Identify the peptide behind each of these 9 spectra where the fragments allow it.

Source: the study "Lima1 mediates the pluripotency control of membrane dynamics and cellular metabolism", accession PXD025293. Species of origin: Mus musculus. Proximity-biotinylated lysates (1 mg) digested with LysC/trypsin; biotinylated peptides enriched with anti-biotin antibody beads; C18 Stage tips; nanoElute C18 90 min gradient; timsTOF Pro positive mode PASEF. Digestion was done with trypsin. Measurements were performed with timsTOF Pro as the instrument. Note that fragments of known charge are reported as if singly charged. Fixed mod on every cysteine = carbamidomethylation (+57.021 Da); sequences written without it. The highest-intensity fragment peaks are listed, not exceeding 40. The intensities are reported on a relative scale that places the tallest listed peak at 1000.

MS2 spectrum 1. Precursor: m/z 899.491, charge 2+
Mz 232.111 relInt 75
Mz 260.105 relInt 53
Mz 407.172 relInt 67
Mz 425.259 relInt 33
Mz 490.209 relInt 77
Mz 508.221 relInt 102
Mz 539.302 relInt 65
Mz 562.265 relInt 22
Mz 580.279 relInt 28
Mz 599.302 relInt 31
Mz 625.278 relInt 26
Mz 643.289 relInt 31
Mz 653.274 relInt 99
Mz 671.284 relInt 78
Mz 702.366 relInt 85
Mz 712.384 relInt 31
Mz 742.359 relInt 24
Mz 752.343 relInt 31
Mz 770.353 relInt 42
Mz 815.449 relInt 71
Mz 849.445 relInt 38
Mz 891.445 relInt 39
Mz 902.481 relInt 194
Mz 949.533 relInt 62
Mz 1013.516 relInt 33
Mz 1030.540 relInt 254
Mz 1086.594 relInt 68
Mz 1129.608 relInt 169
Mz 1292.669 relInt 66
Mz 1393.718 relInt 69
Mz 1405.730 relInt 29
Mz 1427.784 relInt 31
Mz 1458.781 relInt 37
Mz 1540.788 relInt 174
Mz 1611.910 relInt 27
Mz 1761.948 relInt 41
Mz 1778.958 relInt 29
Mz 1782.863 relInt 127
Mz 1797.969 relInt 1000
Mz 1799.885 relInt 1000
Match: GEALDLLHGSLFLSTPK (good, 90%)
Molecular formula: C82H132N20O25
Bonds covered: 5 of 16
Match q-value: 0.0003
Peak annotations:
- 1797.969: parent
- 1086.594: y10
- 949.533: y9
- 849.445: b8
- 1427.784: y13
- 712.384: b7
- 599.302: b6
- 1611.910: y15

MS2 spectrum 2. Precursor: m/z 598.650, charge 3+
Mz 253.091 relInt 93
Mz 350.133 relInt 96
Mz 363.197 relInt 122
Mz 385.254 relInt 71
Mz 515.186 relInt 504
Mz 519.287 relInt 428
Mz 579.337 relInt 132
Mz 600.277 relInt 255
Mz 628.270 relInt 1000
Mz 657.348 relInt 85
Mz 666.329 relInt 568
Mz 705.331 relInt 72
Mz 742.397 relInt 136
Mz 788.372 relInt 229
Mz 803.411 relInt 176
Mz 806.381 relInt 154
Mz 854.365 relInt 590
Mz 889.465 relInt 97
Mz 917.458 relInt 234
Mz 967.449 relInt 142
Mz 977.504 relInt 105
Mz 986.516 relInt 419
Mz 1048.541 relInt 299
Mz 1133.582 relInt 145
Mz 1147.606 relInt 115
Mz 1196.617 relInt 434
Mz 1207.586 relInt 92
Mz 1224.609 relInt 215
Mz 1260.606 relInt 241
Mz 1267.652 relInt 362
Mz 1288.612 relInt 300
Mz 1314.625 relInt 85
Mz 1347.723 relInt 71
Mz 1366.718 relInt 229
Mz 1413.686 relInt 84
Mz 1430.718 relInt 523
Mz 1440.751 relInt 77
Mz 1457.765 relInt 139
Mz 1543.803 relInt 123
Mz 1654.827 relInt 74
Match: VVLSFDFPFYGHPLR (good, 90%)
Molecular formula: C89H124N20O20
Bonds covered: 6 of 14
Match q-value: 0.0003
Peak annotations:
- 986.516: y8
- 1133.582: y9
- 742.397: y6
- 579.337: y5
- 889.465: y7
- 385.254: y3

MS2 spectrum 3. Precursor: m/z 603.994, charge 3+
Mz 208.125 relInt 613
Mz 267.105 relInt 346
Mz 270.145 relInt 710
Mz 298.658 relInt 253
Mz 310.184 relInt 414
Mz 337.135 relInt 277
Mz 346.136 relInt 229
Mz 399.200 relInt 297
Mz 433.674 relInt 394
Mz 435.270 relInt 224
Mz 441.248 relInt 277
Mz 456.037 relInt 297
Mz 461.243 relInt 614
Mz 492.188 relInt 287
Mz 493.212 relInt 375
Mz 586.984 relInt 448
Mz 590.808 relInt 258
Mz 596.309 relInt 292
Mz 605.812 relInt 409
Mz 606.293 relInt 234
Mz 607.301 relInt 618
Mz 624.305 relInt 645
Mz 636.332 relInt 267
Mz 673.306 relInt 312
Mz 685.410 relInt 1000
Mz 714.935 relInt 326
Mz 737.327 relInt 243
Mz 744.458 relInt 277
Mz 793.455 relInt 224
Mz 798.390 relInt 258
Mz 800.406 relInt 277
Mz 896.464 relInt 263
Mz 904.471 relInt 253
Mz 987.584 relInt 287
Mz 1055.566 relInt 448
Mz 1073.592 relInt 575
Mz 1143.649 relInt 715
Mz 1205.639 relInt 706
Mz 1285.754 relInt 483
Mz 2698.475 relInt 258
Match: SHGVGSVITTWIHIFR (good, 90%)
Molecular formula: C84H128N24O21
Bonds covered: 6 of 15
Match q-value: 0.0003
Peak annotations:
- 685.410: y5
- 624.305: b7
- 461.243: b10-H2O(2+)
- 1073.592: y8
- 1285.754: y10
- 1055.566: y8-H2O
- 606.293: b7-H2O
- 435.270: y3
- 793.455: y14(2+)

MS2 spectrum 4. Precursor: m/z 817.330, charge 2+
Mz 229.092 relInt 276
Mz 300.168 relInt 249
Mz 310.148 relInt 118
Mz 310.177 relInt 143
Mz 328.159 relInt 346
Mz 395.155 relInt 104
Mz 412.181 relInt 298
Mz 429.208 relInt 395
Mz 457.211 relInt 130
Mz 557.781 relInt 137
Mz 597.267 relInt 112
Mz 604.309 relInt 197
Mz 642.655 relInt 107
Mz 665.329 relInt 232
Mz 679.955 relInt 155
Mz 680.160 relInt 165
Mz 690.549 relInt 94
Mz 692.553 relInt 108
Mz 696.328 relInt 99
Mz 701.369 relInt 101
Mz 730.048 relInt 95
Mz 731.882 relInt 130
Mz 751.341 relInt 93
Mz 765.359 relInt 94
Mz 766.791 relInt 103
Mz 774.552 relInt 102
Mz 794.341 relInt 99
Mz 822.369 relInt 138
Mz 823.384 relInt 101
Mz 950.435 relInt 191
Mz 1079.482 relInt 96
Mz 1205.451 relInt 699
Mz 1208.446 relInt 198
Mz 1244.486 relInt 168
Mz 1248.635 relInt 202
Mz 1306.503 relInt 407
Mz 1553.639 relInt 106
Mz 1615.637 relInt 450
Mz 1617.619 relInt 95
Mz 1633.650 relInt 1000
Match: NNVTPDMM(ox)EEM(ox)YK (tentative, 40%) / NNVTPDM(ox)MEEM(ox)YK (tentative, 40%) / NNVTPDM(ox)M(ox)EEMYK (speculative, 5%)
The doubt is over which residue is modified.
Peak annotations under the best match:
- 1633.650: parent
- 1205.451: y9
- 1306.503: y10
- 429.208: b4
- 328.159: b3
- 412.181: b4-NH3
- 229.092: b2
- 300.168: a3
- 310.177: y2
- 457.211: y3
- 310.148: b3-H2O

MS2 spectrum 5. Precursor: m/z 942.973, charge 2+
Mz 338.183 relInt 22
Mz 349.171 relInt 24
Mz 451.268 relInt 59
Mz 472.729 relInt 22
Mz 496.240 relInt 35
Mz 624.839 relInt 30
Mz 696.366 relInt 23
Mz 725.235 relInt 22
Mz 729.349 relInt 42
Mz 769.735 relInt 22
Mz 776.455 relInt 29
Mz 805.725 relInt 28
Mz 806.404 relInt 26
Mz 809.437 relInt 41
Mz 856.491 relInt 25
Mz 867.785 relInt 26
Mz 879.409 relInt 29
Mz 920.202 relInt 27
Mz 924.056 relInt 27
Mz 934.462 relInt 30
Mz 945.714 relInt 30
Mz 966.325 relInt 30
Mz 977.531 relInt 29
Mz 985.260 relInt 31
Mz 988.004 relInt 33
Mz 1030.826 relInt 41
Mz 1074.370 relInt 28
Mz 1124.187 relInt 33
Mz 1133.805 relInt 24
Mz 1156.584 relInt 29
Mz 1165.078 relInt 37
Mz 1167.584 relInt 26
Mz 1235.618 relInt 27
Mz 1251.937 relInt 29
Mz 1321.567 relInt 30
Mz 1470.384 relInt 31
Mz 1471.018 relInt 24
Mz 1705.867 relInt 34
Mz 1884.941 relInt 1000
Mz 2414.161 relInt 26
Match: SHLLDYVM(ox)TTVLFSDK (good, 90%)
Molecular formula: C85H133N19O27S
Bonds covered: 6 of 15
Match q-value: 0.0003
Peak annotations:
- 1884.941: parent
- 451.268: b4
- 729.349: b6
- 809.437: y7
- 496.240: y4
- 934.462: parent-NH3(2+)
- 1156.584: y10
- 349.171: y3
- 338.183: b3

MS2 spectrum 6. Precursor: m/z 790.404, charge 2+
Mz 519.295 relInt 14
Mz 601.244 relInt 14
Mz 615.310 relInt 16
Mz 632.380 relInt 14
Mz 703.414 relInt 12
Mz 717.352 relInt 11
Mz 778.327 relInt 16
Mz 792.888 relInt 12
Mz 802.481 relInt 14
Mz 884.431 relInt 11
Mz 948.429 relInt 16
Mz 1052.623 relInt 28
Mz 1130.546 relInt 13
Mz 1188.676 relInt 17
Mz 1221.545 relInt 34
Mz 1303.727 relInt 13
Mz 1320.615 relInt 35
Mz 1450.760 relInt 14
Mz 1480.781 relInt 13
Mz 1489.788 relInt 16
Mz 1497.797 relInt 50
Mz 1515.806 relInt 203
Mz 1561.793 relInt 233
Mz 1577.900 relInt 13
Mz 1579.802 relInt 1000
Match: EM(ox)GGHHIVALCVLK (good, 90%)
Molecular formula: C68H114N20O19S2
Bonds covered: 10 of 13
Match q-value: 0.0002
Peak annotations:
- 1579.802: parent
- 1320.615: b12
- 1221.545: b11
- 1052.623: y9
- 948.429: b9
- 778.327: b7
- 632.380: y5
- 519.295: y4
- 1450.760: y13
- 601.244: b6-CH4SO
- 802.481: y7
- 1303.727: y12
- 703.414: y6
- 717.352: b13(2+)
- 884.431: b9-CH4SO

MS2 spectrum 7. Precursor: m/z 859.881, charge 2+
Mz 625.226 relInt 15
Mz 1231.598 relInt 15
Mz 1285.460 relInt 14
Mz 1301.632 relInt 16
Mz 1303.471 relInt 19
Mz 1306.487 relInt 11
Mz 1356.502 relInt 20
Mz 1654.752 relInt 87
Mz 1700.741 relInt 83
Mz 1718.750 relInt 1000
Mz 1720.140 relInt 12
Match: (ac)-SDQDHSM(ox)DEVTAVVK (tentative, 60%) / something unlisted (tentative, 40%)
Peak annotations:
- 1718.750: parent
- 1356.502: b12-H2O
- 1303.471: b11
- 625.226: b5
- 1231.598: y11
- 1285.460: b11-H2O

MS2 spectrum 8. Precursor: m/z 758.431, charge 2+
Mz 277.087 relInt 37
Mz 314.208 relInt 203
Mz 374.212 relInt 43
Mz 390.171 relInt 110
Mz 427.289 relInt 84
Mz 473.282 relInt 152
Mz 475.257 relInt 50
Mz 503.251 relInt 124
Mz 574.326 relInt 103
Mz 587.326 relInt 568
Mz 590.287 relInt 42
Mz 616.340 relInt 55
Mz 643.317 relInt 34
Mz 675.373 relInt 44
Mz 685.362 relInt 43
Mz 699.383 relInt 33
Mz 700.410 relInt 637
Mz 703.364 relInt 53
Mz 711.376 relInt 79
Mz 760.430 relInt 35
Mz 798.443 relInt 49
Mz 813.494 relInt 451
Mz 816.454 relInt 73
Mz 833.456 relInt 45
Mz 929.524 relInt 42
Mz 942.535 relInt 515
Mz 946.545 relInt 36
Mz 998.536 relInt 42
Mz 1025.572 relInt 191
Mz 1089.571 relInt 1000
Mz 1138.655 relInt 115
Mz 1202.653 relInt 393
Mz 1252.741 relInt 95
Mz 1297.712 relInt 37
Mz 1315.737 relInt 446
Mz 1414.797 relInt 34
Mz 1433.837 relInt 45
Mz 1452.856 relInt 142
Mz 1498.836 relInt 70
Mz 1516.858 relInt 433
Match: TVLWSLDIGRIDK (good, 90%)
Molecular formula: C69H114N18O20
Bonds covered: 5 of 12
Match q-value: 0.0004
Peak annotations:
- 700.410: b6
- 587.326: b5
- 1315.737: y11
- 1202.653: y10
- 314.208: b3
- 816.454: y7
- 798.443: y7-H2O
- 929.524: y8
- 1297.712: y11-H2O
- 1414.797: y12
- 699.383: y12-NH3(2+)

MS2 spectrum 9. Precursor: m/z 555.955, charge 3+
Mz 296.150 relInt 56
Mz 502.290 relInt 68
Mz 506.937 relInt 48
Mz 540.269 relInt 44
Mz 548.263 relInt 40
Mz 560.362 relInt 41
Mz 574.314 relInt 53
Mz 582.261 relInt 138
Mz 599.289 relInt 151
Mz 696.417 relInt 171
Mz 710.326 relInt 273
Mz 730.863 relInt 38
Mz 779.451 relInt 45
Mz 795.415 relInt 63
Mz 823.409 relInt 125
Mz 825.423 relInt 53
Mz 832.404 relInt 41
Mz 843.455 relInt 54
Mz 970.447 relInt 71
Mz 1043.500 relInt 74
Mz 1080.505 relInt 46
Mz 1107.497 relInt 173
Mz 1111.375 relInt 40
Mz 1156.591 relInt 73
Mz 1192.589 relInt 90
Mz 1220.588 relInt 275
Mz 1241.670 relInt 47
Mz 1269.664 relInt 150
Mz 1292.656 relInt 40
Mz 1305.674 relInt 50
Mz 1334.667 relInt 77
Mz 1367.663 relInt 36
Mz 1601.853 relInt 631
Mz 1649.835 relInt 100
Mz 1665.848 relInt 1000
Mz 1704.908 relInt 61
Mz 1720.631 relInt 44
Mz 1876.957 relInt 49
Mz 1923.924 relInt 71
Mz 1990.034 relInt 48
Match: FRYDQLM(ox)HLLWK (firm, 99%)
Molecular formula: C79H116N20O18S
Bonds covered: 7 of 11
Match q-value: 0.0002
Peak annotations:
- 1665.848: parent
- 1220.588: b9
- 710.326: b5
- 1107.497: b8
- 696.417: y5
- 582.261: b4
- 823.409: b6
- 1192.589: a9
- 1043.500: b8-CH4SO
- 1156.591: b9-CH4SO
- 970.447: b7
- 795.415: a6
- 843.455: y6
- 506.937: y11(3+)
- 779.451: y6-CH4SO